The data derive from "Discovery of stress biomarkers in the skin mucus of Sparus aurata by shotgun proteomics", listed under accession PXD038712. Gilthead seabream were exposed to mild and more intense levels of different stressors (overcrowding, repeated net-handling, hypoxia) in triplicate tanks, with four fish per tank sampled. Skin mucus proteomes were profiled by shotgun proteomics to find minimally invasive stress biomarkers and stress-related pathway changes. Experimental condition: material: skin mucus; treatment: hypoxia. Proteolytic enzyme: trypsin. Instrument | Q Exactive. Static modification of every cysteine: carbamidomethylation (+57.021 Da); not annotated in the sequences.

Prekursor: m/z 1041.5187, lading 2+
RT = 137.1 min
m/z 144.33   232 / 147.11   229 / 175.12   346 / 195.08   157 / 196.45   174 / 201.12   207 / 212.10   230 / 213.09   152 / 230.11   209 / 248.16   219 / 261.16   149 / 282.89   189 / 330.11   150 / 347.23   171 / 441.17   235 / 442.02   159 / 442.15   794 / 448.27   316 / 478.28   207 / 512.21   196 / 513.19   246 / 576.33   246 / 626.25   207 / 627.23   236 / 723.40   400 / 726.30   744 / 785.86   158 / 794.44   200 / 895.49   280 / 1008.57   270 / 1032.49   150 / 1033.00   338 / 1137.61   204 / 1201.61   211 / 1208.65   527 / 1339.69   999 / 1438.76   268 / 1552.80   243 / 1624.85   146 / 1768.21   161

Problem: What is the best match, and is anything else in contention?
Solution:
1. TNDAQNVMAELTAFQTVTK (0.98)

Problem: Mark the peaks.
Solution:
mz,ion
1339.69,y12
726.30,b7-NH3
1208.65,y11
723.40,y6
1033.00,precursor-NH3^2+
448.27,y4
895.49,y8
1008.57,y9
1438.76,y13
513.19,b5-NH3
576.33,y5
1552.80,y14
627.23,b6-NH3
212.10,int. QT-H2O
147.11,y1
248.16,y2
230.11,int. QT
201.12,int. TV
626.25,b6-H2O
1137.61,y10
794.44,y7
512.21,b5-H2O
347.23,y3
1032.49,precursor-H2O^2+

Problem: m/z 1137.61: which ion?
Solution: The peak at m/z 1137.61 is the ion y10, which here means the last 10 residues (ELTAFQTVTK), charge 1+.

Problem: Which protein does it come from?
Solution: Ribosome binding protein 1a (RRBP1, A0A671YV38), residues 749 to 767.

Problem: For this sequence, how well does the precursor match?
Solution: Computed m/z 1041.5122, giving +6.2 ppm error.